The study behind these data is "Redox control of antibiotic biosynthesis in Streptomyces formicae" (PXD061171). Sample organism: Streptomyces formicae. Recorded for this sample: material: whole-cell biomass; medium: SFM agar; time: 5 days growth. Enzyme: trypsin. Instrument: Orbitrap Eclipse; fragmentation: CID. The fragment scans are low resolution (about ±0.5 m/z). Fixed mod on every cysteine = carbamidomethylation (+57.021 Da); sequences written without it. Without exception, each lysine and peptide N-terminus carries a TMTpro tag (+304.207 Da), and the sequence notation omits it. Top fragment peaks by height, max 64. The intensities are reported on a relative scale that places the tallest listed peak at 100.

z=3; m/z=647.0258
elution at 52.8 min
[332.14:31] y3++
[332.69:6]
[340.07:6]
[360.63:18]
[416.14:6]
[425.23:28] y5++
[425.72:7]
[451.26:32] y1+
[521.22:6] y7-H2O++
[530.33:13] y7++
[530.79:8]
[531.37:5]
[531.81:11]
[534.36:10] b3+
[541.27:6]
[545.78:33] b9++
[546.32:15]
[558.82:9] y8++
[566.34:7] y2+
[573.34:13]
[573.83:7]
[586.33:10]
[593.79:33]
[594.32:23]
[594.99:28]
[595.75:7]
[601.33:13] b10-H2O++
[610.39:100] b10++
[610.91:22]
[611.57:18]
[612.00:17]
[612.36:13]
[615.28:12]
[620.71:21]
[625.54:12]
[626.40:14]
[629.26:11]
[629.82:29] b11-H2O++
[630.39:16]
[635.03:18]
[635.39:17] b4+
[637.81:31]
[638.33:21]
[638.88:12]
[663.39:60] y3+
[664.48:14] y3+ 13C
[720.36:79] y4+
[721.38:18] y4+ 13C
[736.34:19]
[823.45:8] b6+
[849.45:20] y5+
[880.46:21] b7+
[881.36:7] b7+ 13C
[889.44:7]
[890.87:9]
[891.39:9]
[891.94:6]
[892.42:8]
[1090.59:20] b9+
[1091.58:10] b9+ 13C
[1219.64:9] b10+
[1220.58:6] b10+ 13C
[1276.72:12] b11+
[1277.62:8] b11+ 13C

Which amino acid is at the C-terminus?
Lysine, i.e. K.

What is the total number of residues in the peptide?
14 amino acid residues.

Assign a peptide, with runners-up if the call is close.
TGATTSGPIEGPDK
Confidence: very strong, 99%

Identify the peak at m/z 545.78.
That's b9++ at m/z 545.78, in other words the first 9 residues (TGATTSGPI), charge 2+.

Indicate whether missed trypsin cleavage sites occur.
Count: 0.

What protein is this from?
Uncharacterized protein (KY5_6637c, A0A291QJN8), residues 242 to 255.